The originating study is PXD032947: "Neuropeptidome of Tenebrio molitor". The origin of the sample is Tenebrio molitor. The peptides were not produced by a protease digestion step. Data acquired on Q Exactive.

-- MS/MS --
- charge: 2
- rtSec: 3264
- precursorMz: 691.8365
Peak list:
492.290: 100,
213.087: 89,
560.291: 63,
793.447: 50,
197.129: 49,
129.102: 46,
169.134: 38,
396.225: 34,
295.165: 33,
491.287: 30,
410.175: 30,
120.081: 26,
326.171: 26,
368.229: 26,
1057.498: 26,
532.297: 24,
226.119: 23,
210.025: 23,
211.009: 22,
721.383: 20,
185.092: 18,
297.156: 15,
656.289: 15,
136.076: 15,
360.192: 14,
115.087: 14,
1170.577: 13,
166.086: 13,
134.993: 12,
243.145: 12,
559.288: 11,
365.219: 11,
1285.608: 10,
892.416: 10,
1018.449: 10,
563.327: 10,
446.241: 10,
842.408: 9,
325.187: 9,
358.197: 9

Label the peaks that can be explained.
213.087: b2
120.081: immonium F
326.171: b3
1057.498: y9
185.092: a2
656.289: b6
1170.577: y10
166.086: y1
365.219: y3
1285.608: y11
1018.449: b9
842.408: y7

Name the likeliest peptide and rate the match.
PDISQDTFNKAF
Assignment confidence: 99%

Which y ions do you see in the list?
y1, y3, y7, y9, y10 and y11.

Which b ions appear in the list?
b2, b3, b6 and b9.